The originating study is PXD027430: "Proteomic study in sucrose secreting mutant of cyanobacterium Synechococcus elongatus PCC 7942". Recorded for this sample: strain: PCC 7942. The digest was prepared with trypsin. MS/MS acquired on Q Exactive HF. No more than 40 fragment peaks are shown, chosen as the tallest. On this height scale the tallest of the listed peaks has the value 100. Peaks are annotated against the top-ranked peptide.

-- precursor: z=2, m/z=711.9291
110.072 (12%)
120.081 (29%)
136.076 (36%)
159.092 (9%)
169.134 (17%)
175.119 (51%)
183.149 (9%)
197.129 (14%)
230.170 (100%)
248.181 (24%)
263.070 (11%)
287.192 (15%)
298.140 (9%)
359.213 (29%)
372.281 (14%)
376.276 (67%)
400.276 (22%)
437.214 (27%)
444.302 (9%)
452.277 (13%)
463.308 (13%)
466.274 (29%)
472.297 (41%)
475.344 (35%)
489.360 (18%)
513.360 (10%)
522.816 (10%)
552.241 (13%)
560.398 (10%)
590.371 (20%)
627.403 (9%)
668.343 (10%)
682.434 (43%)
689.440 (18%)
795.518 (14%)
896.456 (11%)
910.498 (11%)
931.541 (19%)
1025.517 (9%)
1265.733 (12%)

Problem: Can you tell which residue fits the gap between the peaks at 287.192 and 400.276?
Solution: Observed 113.084, residue mass 113.084, matched to leucine or isoleucine (L/I).

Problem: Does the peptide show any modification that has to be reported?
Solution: Yes, the peptide has a TMT 6/10/11-plex tag on the N-terminus and a TMT 6/10/11-plex tag on K9.

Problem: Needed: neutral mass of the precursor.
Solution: 1421.844 Da, found by subtracting 1.00728 from the m/z and multiplying the difference by 2.

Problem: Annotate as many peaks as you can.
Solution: whole tag 230.170, y1 376.276, F immonium 120.081, b2 400.276, b1 287.192, a2 372.281, y2 463.308, y6 910.498, b3 513.360, W immonium 159.092, b5 627.403

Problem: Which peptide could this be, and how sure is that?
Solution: [+229.1629]-GLLGGWFSK[+229.1629]
Confidence: 99%
Likely also present: [+229.1629]-EIPILASAM[+15.9949]DGVVDVK[+229.1629] (3+), giving b2 472.297, y2 475.344, y3 590.371, b4 682.434, y4 689.440, b5 795.518